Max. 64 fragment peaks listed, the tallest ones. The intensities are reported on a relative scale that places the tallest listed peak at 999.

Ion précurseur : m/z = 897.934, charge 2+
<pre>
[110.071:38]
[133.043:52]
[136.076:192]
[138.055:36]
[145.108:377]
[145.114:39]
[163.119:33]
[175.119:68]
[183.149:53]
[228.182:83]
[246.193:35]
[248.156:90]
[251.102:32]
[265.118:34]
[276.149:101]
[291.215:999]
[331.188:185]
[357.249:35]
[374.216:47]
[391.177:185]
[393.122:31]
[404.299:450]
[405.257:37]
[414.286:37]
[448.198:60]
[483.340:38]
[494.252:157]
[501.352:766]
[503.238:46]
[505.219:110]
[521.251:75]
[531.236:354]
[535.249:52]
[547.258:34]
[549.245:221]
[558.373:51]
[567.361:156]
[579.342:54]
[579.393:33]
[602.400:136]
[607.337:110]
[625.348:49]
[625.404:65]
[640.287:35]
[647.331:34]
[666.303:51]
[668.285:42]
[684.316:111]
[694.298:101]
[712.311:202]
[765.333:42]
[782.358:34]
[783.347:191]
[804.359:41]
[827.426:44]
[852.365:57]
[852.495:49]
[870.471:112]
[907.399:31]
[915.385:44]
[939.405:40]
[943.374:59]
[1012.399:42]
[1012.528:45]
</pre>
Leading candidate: [+144.1021]-MDGTYAC[+57.0215]SYTPLK[+144.1021]
Probability: 99%
PTMs: an iTRAQ 4-plex tag on the N-terminus, carbamidomethylation on C7 and an iTRAQ 4-plex tag on K13
Chemical formula: C73[13C]6H123N17[15N]2O24S2
Theoretical neutral mass: 1793.8572 Da
Protein's organism: Mus musculus
Neutral mass: 1793.853 Da
Assigned peaks:
<pre>
[110.071:38] (?)
[133.043:52] (Imm-C(cam))
[136.076:192] (Imm-Y)
[138.055:36] (?)
[145.108:377] (tag ion)
[145.114:39] (?)
[163.119:33] (?)
[175.119:68] (?)
[183.149:53] (?)
[228.182:83] (?)
[246.193:35] (?)
[248.156:90] (a1)
[251.102:32] (int SY)
[265.118:34] (int TY)
[276.149:101] (b1)
[291.215:999] (y1)
[331.188:185] (?)
[357.249:35] (?)
[374.216:47] (?)
[391.177:185] (b2)
[393.122:31] (?)
[404.299:450] (y2)
[405.257:37] (?)
[414.286:37] (?)
[448.198:60] (b3)
[483.340:38] (y3-H2O)
[494.252:157] (?)
[501.352:766] (y3)
[503.238:46] (?)
[505.219:110] (?)
[521.251:75] (a4)
[531.236:354] (b4-H2O)
[535.249:52] (?)
[547.258:34] (?)
[549.245:221] (b4)
[558.373:51] (?)
[567.361:156] (?)
[579.342:54] (?)
[579.393:33] (?)
[602.400:136] (y4)
[607.337:110] (?)
[625.348:49] (?)
[625.404:65] (?)
[640.287:35] (?)
[647.331:34] (?)
[666.303:51] (?)
[668.285:42] (?)
[684.316:111] (a5)
[694.298:101] (b5-H2O)
[712.311:202] (b5)
[765.333:42] (b6-H2O)
[782.358:34] (?)
[783.347:191] (b6)
[804.359:41] (?)
[827.426:44] (?)
[852.365:57] (?)
[852.495:49] (y6)
[870.471:112] (?)
[907.399:31] (?)
[915.385:44] (a7)
[939.405:40] (?)
[943.374:59] (b7)
[1012.399:42] (b8-H2O)
[1012.528:45] (y7)
</pre>

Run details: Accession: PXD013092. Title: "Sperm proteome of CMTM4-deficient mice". Material from Mus musculus was analysed. Conditions of this sample: material: sperm; itraq mix: Cmtm4 knockout and wild type. Digestion protease: trypsin. Acquired on Q Exactive.